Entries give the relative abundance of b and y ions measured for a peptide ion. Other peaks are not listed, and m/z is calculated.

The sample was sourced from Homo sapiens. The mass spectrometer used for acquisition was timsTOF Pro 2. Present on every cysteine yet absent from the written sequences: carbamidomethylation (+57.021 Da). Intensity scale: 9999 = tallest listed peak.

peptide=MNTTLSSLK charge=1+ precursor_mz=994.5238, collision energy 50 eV
- 347.138, 4890 = b3
- 347.229, 6923 = y3
- 434.261, 9999 = y4
- 547.345, 3352 = y5
- 561.270, 3242 = b5
- 648.302, 4670 = b6
- 648.393, 1867 = y6
- 749.440, 6371 = y7

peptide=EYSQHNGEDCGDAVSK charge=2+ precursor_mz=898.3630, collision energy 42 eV
- 404.250, 4702 = y4
- 508.204, 4162 = b4
- 576.299, 9892 = y6
- 645.263, 4216 = b5
- 736.329, 3513 = y7
- 759.306, 9999 = b6
- 851.356, 5786 = y8
- 1037.420, 2756 = y10
- 1151.463, 2486 = y11

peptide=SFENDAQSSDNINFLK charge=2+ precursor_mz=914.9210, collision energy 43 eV
- 364.150, 5600 = b3
- 407.265, 5820 = y3
- 478.193, 6176 = b4
- 521.308, 7289 = y4
- 593.220, 4133 = b5
- 634.392, 4089 = y5
- 664.257, 9999 = b6
- 748.435, 4665 = y6
- 792.316, 3645 = b7
- 863.462, 6489 = y7
- 879.348, 3645 = b8
- 950.494, 3379 = y8
- 1037.526, 6044 = y9
- 1165.585, 2400 = y10
- 1195.450, 4665 = b11
- 1236.622, 1689 = y11
- 1351.649, 3423 = y12
- 1465.692, 2666 = y13
- 1594.734, 1644 = y14

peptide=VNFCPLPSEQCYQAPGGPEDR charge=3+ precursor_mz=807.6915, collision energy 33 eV
- 361.187, 3530 = b3
- 364.172, 9999 = y7^2+
- 516.241, 5644 = y4
- 521.218, 3332 = b4
- 545.252, 2739 = y10^2+
- 573.263, 2278 = y5
- 618.270, 2507 = b5
- 630.284, 2178 = y6
- 727.337, 8910 = y7
- 731.354, 3960 = b6
- 797.334, 4455 = y14^2+
- 798.374, 5873 = y8
- 828.407, 3300 = b7
- 845.860, 6137 = y15^2+
- 926.433, 3432 = y9
- 950.928, 3464 = y17^2+
- 1044.482, 1749 = b9
- 1104.478, 1387 = y19^2+
- 1332.571, 1452 = b11

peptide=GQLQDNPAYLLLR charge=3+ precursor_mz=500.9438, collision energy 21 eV
- 288.203, 9677 = y2
- 401.287, 9999 = y3
- 514.371, 8651 = y4
- 542.257, 5838 = b5
- 656.300, 6598 = b6
- 748.472, 3893 = y6
- 987.453, 7625 = b9
- 1100.537, 2595 = b10

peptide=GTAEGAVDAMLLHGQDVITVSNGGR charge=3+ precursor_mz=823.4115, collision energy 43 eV
- 359.156, 8808 = b4
- 490.237, 4951 = y5
- 586.283, 5952 = b7
- 589.305, 5952 = y6
- 670.339, 428 = y13^2+
- 690.353, 6430 = y7
- 701.310, 7616 = b8
- 783.423, 9999 = y15^2+
- 783.865, 5141 = b16^2+
- 803.437, 5380 = y8
- 848.944, 7807 = y16^2+
- 884.462, 1904 = y17^2+
- 902.505, 4951 = y9
- 941.976, 8188 = y18^2+
- 991.510, 5380 = y19^2+
- 1017.532, 4189 = y10
- 1027.028, 3999 = y20^2+
- 1055.539, 3381 = y21^2+
- 1120.060, 3762 = y22^2+
- 1145.591, 3191 = y11
- 1155.579, 3618 = y23^2+
- 1202.612, 2761 = y12
- 1323.636, 2951 = b14
- 1339.671, 2524 = y13